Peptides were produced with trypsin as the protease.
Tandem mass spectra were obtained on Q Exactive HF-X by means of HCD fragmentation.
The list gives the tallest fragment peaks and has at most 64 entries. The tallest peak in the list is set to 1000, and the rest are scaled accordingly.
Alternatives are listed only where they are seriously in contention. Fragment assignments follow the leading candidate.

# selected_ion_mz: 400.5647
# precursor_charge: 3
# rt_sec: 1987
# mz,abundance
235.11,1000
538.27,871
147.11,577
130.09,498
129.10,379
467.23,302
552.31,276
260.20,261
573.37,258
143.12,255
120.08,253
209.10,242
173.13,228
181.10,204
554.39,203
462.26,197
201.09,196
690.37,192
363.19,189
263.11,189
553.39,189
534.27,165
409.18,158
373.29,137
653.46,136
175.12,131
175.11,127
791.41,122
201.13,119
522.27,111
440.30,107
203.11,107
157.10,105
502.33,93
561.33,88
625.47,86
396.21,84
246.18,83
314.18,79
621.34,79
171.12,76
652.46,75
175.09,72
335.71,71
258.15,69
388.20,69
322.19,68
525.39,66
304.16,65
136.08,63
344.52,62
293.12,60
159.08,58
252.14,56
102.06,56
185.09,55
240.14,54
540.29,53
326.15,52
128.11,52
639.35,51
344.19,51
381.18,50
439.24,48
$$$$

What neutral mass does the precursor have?
1198.672 Da, found by subtracting 1.00728 from the m/z and multiplying the difference by 3.

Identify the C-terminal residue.
K, lysine.

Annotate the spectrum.
| m/z | ion |
|---|---|
| 147.11 | y1 |
| 363.19 | y3 |
| 462.26 | y4 |
| 561.33 | y5 |
| 326.15 | b3 |
| 439.24 | b4 |
| 540.29 | b5 |
| 639.35 | b6 |
| 129.10 | y1-H2O |
| 130.09 | y1-NH3 |
| 258.15 | y2-H2O |
| 322.19 | y6-NH3(2+) |
| 522.27 | b5-H2O |
| 621.34 | b6-H2O |
| 102.06 | imm E |

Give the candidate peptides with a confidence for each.
TSHITVVVSEK
Reliability: 99%

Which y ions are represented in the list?
y1, y3, y4 and y5.

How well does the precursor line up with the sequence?
The deviation from the calculated m/z of 400.5592 is +13.7 ppm.